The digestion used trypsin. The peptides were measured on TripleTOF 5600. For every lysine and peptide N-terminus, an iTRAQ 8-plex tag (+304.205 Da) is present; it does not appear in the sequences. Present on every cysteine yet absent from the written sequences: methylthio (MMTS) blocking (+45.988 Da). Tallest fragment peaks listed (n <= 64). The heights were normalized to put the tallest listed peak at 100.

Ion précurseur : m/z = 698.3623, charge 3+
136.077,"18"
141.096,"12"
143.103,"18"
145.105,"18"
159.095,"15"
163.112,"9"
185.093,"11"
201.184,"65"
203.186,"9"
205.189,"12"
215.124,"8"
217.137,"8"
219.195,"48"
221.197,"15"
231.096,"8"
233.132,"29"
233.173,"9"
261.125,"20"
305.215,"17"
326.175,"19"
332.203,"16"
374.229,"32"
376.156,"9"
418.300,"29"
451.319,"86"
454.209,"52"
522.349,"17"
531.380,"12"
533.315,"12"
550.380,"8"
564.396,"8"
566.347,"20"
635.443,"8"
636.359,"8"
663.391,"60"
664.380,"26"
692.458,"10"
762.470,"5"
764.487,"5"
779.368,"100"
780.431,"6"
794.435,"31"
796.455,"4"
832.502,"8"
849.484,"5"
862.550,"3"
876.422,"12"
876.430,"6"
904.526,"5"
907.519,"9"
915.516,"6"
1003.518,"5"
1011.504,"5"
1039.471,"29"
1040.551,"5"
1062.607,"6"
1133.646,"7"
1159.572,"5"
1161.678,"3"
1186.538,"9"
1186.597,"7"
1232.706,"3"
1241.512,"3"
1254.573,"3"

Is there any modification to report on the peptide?
Modifications to report: none.

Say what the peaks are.
779.368: b4; 451.319: y1; 663.391: y3; 454.209: b1; 794.435: y4; 1039.471: b6; 566.347: y2; 136.077: imm. Y; 332.203: y3²⁺; 907.519: y5; 1186.538: b7; 636.359: a3; 876.430: b5

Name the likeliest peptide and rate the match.
1) CPLDPYFIMPDK, near certain